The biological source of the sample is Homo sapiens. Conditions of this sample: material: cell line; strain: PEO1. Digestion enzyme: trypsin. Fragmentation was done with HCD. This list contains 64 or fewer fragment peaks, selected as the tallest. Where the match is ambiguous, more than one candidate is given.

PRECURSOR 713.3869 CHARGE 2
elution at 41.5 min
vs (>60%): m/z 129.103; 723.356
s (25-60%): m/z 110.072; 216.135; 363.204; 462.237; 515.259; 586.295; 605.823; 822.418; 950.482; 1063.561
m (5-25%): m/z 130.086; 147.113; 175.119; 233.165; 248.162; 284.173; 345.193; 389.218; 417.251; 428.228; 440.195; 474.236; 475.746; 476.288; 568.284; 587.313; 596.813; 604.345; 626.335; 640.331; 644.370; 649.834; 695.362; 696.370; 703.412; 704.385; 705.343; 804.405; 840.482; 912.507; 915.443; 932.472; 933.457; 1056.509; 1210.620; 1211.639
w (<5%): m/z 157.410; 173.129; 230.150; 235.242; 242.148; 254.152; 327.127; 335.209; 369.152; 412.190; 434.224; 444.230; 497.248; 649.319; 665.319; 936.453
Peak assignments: 147.113 = y1 +K | 284.173 = y2 +H | 428.228 = y4 +SG | 515.259 = y5 +S | 586.295 = y6 +A | 723.356 = y7 +H | 822.418 = y8 +V | 950.482 = y9 +Q | 475.746 = y9²⁺ | 1063.561 = y10 +L | 605.823 = y11²⁺ +F | 216.135 = b2 +SK | 363.204 = b3 +F | 476.288 = b4 +L | 604.345 = b5 +Q | 703.412 = b6 +V | 840.482 = b7 +H | 640.331 = b12²⁺ | 129.103 = y1-H2O | 130.086 = y1-NH3 | 497.248 = y5-H2O | 568.284 = y6-H2O | 705.343 = y7-H2O | 804.405 = y8-H2O | 932.472 = y9-H2O | 933.457 = y9-NH3 | 596.813 = y11-H2O²⁺ | 345.193 = b3-H2O | 587.313 = b5-NH3 | 335.209 = a3 | 704.385 = precursor-H2O²⁺ | 369.152 = SSGH internal | 389.218 = FLQ internal | 110.072 = immonium H
Best hit: SKFLQVHASSGHK
How sure: confident, 99%
Calculated monoisotopic mass: 1424.7524 Da
Mass error: +4.8 ppm
Cleavages seen: 10 of 12
Species: Homo sapiens
Precursor neutral mass: 1424.759 Da